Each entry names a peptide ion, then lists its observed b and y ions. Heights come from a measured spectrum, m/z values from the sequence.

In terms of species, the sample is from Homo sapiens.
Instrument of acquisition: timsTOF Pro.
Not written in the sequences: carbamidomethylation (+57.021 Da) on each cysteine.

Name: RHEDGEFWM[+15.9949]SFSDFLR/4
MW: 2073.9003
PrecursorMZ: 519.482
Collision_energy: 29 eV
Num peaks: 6
298.133 100 b5++
435.271 61 y3
637.330 100 y5
724.301 77 b6
784.399 77 y6
871.369 61 b7

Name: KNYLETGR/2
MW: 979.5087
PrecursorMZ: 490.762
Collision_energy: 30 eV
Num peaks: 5
243.145 93 b2
462.231 81 y4
575.315 66 y5
738.378 100 y6
852.421 47 y7

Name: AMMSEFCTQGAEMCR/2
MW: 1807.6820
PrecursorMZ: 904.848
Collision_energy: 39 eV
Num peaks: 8
335.150 76 y2
421.157 50 b4
550.200 85 b5
595.233 53 y4
666.270 92 y5
723.291 87 y6
958.347 100 b8
1259.497 64 y10

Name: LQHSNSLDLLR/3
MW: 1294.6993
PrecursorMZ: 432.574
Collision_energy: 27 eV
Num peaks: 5
516.314 65 y4
580.284 44 b5
629.398 39 y5
716.430 50 y6
830.473 100 y7

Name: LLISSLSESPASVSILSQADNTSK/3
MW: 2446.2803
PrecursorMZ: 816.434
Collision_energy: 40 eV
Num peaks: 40
227.175 33 b2
335.193 18 y3
340.259 30 b3
382.183 13 y7++
425.699 14 y8++
427.292 12 b4
449.235 24 y4
482.241 17 y9++
514.324 20 b5
564.262 49 y5
582.299 13 y11++
627.408 34 b6
631.833 16 y12++
635.299 65 y6
675.349 17 y13++
714.440 1 b7
759.394 12 y15++
763.358 35 y7
802.910 17 y16++
843.482 15 b8
850.390 100 y8
910.947 10 y18++
930.514 48 b9
963.474 85 y9
967.489 28 y19++
1011.005 13 y20++
1027.567 13 b10
1054.521 20 y21++
1076.558 27 y10
1098.604 2 b11
1163.590 34 y11
1167.605 13 y23++
1185.636 11 b12
1262.659 1 y12
1284.705 14 b13
1349.691 3 y13
1371.737 13 b14
1420.728 8 y14
1517.781 3 y15
1604.813 10 y16

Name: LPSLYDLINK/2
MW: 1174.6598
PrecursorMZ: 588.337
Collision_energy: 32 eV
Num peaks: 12
261.156 51 y2
374.240 58 y3
411.260 100 b4
487.324 46 y4
574.324 22 b5
602.351 54 y5
689.350 58 b6
765.414 77 y6
802.435 40 b7
878.498 64 y7
965.530 49 y8
1062.583 27 y9

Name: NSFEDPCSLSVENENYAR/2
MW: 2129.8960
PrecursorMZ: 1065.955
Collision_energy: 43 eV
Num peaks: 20
349.151 70 b3
409.219 65 y3
478.193 56 b4
523.262 25 y4
593.220 100 b5
652.305 67 y5
690.273 31 b6
766.348 42 y6
850.304 21 b7
895.390 34 y7
937.336 58 b8
994.459 51 y8
1050.420 43 b9
1081.491 64 y9
1194.575 36 y10
1236.520 29 b11
1281.607 13 y11
1441.638 21 y12
1538.690 12 y13
1653.717 77 y14

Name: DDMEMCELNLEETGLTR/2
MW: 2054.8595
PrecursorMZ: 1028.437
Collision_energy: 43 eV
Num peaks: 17
362.102 76 b3
446.272 41 y4
491.144 32 b4
547.320 66 y5
622.185 36 b5
676.362 45 y6
782.215 44 b6
805.405 100 y7
911.258 30 b7
918.489 60 y8
1024.342 45 b8
1032.532 36 y9
1138.385 25 b9
1145.616 24 y10
1251.469 5 b10
1274.659 29 y11
1565.730 67 y13

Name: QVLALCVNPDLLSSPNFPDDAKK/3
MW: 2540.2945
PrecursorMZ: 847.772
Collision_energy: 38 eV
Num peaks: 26
341.218 27 b3
412.255 69 b4
516.261 60 y9++
525.340 82 b5
559.777 80 y10++
576.299 68 y5
659.836 58 y12++
673.352 80 y6
784.439 42 b7
820.420 55 y7
822.417 44 y15++
879.439 86 y16++
898.482 80 b8
928.973 100 y17++
934.463 32 y8
1008.988 56 y18++
1031.516 31 y9
1065.530 67 y19++
1101.049 73 y20++
1110.561 31 b10
1118.548 45 y10
1157.591 97 y21++
1205.580 40 y11
1207.125 82 y22++
1318.664 31 y12
1510.793 23 b14

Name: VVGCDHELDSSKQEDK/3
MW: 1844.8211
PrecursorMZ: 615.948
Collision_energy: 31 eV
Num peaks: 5
519.241 51 y4
658.310 100 y11++
734.368 81 y6
824.349 82 y14++
873.884 77 y15++

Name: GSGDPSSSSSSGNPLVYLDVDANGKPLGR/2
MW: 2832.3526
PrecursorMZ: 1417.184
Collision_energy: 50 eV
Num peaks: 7
442.277 70 y4
741.437 57 y7
812.474 54 y8
927.501 77 y9
1107.418 100 b13
1416.624 78 b16
1417.743 23 y13

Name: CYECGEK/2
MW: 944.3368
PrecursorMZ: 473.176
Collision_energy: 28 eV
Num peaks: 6
276.155 42 y2
333.177 67 y3
453.144 43 b3
493.208 100 y4
622.250 23 y5
785.313 46 y6